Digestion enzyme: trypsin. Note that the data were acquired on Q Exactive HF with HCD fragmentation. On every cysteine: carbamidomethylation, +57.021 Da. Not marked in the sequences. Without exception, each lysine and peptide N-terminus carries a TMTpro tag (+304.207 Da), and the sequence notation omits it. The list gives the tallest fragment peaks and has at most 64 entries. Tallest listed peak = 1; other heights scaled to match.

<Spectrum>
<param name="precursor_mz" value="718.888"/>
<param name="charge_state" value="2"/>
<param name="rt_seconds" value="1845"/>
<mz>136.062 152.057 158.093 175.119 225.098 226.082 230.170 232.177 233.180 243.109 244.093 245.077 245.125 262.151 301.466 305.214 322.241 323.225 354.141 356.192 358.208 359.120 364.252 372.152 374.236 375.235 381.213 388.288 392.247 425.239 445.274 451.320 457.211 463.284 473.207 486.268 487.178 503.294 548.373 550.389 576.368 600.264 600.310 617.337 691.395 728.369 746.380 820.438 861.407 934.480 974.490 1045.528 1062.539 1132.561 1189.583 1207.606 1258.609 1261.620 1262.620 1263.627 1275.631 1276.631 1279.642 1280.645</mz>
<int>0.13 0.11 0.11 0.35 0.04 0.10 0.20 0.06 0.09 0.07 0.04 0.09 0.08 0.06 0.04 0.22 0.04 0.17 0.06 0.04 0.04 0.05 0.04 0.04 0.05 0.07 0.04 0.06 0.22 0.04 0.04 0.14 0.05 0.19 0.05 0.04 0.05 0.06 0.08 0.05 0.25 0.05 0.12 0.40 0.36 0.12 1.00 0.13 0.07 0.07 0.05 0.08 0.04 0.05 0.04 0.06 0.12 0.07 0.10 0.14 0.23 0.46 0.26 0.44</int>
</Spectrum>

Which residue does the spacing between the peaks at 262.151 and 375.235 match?
The peaks are 113.084 apart, matching leucine or isoleucine (L/I) with residue mass 113.084.

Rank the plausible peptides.
#1 SAIDENQLSR, very strong, 99%

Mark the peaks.
746.38 y6 | 617.34 y5 | 691.40 b4 | 175.12 y1 | 576.37 b3 | 305.21 tag ion | 392.25 b1 | 463.28 b2 | 820.44 b5 | 728.37 y6-H2O | 600.31 y5-NH3 | 158.09 y1-NH3 | 226.08 internal EN-H2O | 245.08 internal DE | 245.13 y2-NH3 | 1045.53 y9 | 548.37 a3 | 934.48 b6 | 861.41 y7 | 243.11 internal NQ | 375.24 y3 | 262.15 y2 | 503.29 y4 | 354.14 internal ENQ-H2O | 359.12 internal DEN | 974.49 y8 | 487.18 internal DENQ | 445.27 b2-H2O | 244.09 internal EN | 486.27 y4-NH3 | 1062.54 b7 | 356.19 internal NQL | 372.15 internal ENQ | 358.21 y3-NH3 | 364.25 a1

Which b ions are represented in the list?
b1, b2, b3, b4, b5, b6 and b7.